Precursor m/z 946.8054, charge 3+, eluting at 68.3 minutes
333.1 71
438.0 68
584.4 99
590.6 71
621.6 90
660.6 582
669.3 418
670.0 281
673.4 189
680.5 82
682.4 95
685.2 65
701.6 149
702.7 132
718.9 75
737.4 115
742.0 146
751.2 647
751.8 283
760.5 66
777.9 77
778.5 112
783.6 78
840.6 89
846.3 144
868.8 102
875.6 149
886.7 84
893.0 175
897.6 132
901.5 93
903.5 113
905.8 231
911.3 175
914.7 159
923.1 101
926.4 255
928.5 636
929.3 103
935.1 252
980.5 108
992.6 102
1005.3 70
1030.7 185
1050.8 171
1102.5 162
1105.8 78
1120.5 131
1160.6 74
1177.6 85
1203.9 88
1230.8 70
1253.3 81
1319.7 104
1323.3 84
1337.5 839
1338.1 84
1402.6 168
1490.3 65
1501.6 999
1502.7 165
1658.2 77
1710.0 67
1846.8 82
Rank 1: [+27.9949]-VPFLGLHYFDGAGVPTFLTGTSEADAK
Est. probability: 0.35
Alternative assignments: another sequence or form [0.65]
Precursor neutral mass: 2837.394 Da
Peaks accounted for:
y3 +DAK: 333.1
y10: 992.6
y13 +PTF: 1337.5
y13²⁺: 669.3
y14²⁺ +V: 718.9
y18²⁺: 868.8
y23²⁺: 1177.6
b9: 1102.5
b12²⁺ +DGA: 673.4
b13 +G: 1402.6
b13²⁺: 701.6
b14 +V: 1501.6
b14²⁺: 751.2
b17 +PTF: 1846.8
b18²⁺ +L: 980.5
b19²⁺ +T: 1030.7
b14 M+1: 1502.7

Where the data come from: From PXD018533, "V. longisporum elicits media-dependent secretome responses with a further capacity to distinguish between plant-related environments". Source organism: Verticillium longisporum. Protease used: trypsin. Acquisition details: instrument LTQ Orbitrap Velos, fragmentation CID. Fragment m/z values are accurate only to about 0.5.